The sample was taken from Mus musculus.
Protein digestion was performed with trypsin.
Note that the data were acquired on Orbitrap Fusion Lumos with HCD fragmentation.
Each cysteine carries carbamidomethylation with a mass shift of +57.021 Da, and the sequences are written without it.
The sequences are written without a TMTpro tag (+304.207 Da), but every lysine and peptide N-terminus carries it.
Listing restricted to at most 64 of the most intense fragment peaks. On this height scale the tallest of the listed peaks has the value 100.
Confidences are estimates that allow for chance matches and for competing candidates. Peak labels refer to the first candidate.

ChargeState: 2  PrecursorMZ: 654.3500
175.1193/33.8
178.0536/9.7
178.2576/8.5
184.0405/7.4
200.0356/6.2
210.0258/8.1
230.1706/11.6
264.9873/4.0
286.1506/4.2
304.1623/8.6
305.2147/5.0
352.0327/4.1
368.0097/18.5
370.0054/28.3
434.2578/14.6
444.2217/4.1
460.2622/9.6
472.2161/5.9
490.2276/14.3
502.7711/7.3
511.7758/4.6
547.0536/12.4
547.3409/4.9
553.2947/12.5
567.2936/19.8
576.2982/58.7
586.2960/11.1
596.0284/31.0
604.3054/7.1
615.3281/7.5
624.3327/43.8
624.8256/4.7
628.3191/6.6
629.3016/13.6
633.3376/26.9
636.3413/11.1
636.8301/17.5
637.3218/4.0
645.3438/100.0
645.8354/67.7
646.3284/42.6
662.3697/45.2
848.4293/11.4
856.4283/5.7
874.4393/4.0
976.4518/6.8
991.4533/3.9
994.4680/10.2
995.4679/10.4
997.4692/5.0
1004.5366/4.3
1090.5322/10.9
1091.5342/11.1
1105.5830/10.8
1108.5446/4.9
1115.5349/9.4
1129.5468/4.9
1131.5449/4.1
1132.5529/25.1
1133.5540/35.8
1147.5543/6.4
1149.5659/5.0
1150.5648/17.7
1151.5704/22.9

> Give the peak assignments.
175.1193 y1 | 304.1623 y2 | 460.2622 y3 | 646.3284 y5 | 874.4393 y7 | 434.2578 b1 | 547.3409 b2 | 662.3697 b3 | 848.4293 b5 | 1004.5366 b6 | 502.7711 b6++ | 567.2936 b7++ | 286.1506 y2-H2O | 628.3191 y5-H2O | 629.3016 y5-NH3 | 856.4283 y7-H2O | 645.3438 p-H2O++ | 645.8354 p-NH3++ | 472.2161 internal-GERE | 305.2147 intact tag

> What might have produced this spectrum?
ELDGERER
Estimated confidence: firm, 99%

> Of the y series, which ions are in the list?
y1, y2, y3, y5 and y7.

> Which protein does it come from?
Tropomyosin alpha-4 chain (Tpm4, Q6IRU2), residues 34 to 41.

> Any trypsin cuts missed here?
The number of missed sites is 1: after R6.